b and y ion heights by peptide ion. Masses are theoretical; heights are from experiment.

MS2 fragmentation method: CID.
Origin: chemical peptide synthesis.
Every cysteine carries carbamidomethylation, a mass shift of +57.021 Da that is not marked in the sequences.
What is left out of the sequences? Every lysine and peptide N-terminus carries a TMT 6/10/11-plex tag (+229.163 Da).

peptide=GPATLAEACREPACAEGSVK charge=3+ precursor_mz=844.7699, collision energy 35
287.192 113 b1
376.276 612 y1
384.244 32 b2
455.282 161 b3
475.344 161 y2
490.258 97 y7++
556.329 258 b4
562.376 113 y3
574.303 129 y9++
619.398 886 y4
628.835 483 b10++
638.824 32 y10++
669.413 403 b5
693.356 660 b11++
716.874 387 y11++
740.450 354 b6
741.882 177 b12++
748.440 370 y5
777.401 306 b13++
796.890 161 y12++
819.477 435 y6
832.408 822 y13++
857.416 145 b14++
869.493 774 b7
892.935 161 b15++
896.930 113 y14++
932.448 500 y15++
940.530 258 b8
957.456 999 b16++
979.508 210 y7
985.967 193 b17++
988.990 338 y16++
1029.483 580 b18++
1039.514 387 y17++
1050.545 97 y8
1075.033 81 y18++
1079.017 210 b19++
1100.561 145 b9
1123.559 500 y19++
1147.598 822 y9
1256.662 161 b10
1276.641 193 y10
1385.704 97 b11
1432.742 16 y11
1553.794 48 b13
1784.862 16 b15
1913.905 16 b16

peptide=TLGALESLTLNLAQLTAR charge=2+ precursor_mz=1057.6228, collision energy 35
331.218 160 b1
347.204 40 y3
444.302 260 b2
460.288 80 y4
500.301 30 y9++
501.323 450 b3
572.361 709 b4
588.346 130 y5
607.367 10 y11++
659.383 290 y6
685.445 609 b5
772.468 200 y7
814.487 969 b6
886.510 509 y8
901.519 430 b7
999.595 340 y9
1014.603 260 b8
1100.642 669 y10
1115.651 300 b9
1213.726 350 y11
1228.735 140 b10
1300.758 999 y12
1342.778 200 b11
1429.801 699 y13
1455.862 200 b12
1526.899 160 b13
1542.885 460 y14
1613.922 180 y15
1654.958 120 b14
1670.944 579 y16
1768.042 90 b15
1784.028 300 y17
1869.089 40 b16
1940.127 60 b17

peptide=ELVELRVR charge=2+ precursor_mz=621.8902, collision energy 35
274.187 20 y2
359.213 110 b1
430.288 20 y3
442.787 70 y7++
472.297 50 b2
485.300 60 b6++
534.834 70 b7++
543.373 999 y4
571.365 80 b3
672.415 50 y5
700.408 290 b4
771.484 60 y6
813.492 40 b5
884.568 110 y7
969.593 20 b6
1068.661 60 b7

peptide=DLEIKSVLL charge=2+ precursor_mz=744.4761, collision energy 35
345.197 90 b1
458.281 40 b2
515.839 20 y7++
529.337 160 b5++
572.853 420 b6++
587.324 160 b3
622.387 999 b7++
678.929 949 b8++
700.408 70 b4
788.544 90 y5
901.628 110 y6
1030.671 40 y7
1057.666 10 b5
1143.755 80 y8
1144.698 50 b6

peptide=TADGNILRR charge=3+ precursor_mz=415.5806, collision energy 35
175.119 70 y1
279.198 20 y4++
331.218 30 b1
336.219 10 y5++
364.730 999 y6++
402.255 50 b2
444.304 30 y3
457.762 20 y8++
517.282 390 b3
535.811 90 b8++
574.303 30 b4
688.346 70 b5
801.430 10 b6

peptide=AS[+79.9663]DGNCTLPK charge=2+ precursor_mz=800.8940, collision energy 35
301.207 70 b1
376.276 180 y1
468.206 40 b2
473.328 999 y2
583.233 370 b3
586.413 110 y3
640.254 30 b4
650.794 20 y9++
687.460 140 y4
754.297 150 b5
847.491 90 y5
914.328 50 b6
961.534 30 y6
1015.375 30 b7
1018.555 450 y7
1128.459 120 b8
1133.582 140 y8
1225.512 20 b9
1300.581 20 y9

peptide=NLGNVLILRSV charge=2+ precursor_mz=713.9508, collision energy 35
344.213 390 b1
361.219 50 y3
457.297 220 b2
474.303 150 y4
514.319 100 b3
587.388 110 y5
611.895 999 b9++
628.362 350 b4
655.411 360 b10++
700.472 190 y6
727.430 500 b5
799.540 120 y7
840.514 749 b6
913.583 100 y8
953.598 589 b7
970.604 659 y9
1066.682 210 b8
1083.688 430 y10